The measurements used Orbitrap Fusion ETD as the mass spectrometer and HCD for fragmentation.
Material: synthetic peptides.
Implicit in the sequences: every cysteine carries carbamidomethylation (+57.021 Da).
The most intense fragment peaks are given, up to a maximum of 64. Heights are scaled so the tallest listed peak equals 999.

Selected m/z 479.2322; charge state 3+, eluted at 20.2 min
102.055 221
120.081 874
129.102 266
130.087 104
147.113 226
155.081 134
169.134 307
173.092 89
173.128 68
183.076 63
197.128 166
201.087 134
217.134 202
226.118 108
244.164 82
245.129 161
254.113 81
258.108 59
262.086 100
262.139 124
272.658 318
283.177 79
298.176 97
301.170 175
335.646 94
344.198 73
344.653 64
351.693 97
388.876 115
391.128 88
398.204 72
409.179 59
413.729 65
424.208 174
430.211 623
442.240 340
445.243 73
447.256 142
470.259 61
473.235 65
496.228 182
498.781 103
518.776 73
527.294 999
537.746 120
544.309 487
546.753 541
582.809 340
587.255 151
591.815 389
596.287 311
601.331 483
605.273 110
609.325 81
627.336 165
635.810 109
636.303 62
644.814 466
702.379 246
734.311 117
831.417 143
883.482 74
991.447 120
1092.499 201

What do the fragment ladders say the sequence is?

A neutral mass of 1434.675 Da follows from the precursor at m/z 479.2322 with charge 3+.

y series, C-terminal residue first, counted from water plus a proton (19.018):
y1 147.113: +128.095 = K
y2 262.139: +115.026 = D
y4 447.256: +185.117 = a gap that fits G + K (order open)
y5 544.309: +97.053 = P
y6 601.331: +57.022 = G
y7 702.379: +101.048 = T
y8 831.417: +129.038 = E
y9 991.447: +160.030 = C(+57.02)
y10 1092.499: +101.052 = T
Intact peptide (MH+) less the final y ion: 343.18 = a gap, not read here

b ions, from the N-terminus, starting at a proton (1.007):
b2 245.129: +244.122 = a gap that fits F + P, or L/I + M (order open)
b3 344.198: +99.069 = V
b4 445.243: +101.045 = T
b5 605.273: +160.030 = C(+57.02)
b6 734.311: +129.038 = E

Combined: [gap 244.122]VTCETGP[gap 185.117]DK. These steps give only the mass of each gap.

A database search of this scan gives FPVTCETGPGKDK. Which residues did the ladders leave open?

- FP: calculated 244.121, observed 244.122
- GK: calculated 185.116, observed 185.117
Its calculated mass is 1434.681 Da, and the precursor gives 1434.675.

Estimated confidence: probable, 90%
Assigned peaks:
E immonium 102.055
F immonium 120.081
y1-H2O 129.102
y1-NH3 130.087
y1 147.113
internal GP 155.081
internal PV-CO 169.134
internal PV 197.128
a2 217.134
b2 245.129
internal TC 262.086
y2 262.139
y5++ 272.658
internal PGK 283.177
internal PVT 298.176
y6++ 301.170
b3 344.198
y7++ 351.693
internal TCE 391.128
internal PGKD 398.204
y12+++ 430.211
b4 445.243
y4 447.256
precursor-H2O+++ 473.235
y9++ 496.228
y10-H2O++ 537.746
y5 544.309
y10++ 546.753
internal PVTCE 587.255
y11++ 596.287
y6 601.331
b5 605.273
y12-H2O++ 635.810
y12-H2O++ iso1 636.303
y12++ 644.814
y7 702.379
b6 734.311
y8 831.417
y9 991.447
y10 1092.499